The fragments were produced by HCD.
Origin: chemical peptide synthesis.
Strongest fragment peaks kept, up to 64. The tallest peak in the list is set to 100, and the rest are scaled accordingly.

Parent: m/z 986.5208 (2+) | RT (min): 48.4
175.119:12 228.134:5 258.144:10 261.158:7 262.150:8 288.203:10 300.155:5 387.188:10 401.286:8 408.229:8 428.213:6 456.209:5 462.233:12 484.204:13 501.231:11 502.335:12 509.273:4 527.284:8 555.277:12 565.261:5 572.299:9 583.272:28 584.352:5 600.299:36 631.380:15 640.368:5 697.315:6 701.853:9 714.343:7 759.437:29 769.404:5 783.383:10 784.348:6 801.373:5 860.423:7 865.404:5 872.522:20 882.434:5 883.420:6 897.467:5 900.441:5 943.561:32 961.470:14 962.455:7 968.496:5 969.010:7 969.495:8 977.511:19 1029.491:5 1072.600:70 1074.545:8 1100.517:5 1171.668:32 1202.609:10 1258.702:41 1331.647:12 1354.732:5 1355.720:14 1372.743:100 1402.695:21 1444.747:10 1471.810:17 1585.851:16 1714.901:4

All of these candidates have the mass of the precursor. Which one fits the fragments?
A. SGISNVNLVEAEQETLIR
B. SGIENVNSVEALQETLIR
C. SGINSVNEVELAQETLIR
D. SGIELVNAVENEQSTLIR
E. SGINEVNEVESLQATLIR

Candidate B. Counting the matched b and y ions gives 8 for A, 24 for B, 14 for C, 8 for D and 12 for E.

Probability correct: 0.99
Peak annotations:
175.119	y1
258.144	b3
288.203	y2
387.188	b4
401.286	y3
484.204	b5-17
501.231	b5
502.335	y4
583.272	b6-17
600.299	b6
631.380	y5
697.315	b7-17
714.343	b7
759.437	y6
784.348	b8-17
801.373	b8
872.522	y7
882.434	b9-18
883.420	b9-17
900.441	b9
943.561	y8
977.511	precursor-18^2
1029.491	b10
1072.600	y9
1100.517	b11
1171.668	y10
1258.702	y11
1354.732	y12-18
1355.720	y12-17
1372.743	y12
1471.810	y13
1585.851	y14
1714.901	y15
Likely co-fragmented peptide: EAVQVLEQLTNNAVAESR (2+, m/z 986.01): y2 262.150, b3 300.155, b4 428.213, y4 462.233, b5 527.284, b6 640.368, b7 769.404, y8 860.423, b8 897.467, y9 961.470, y11 1202.609, y12 1331.647, y13 1444.747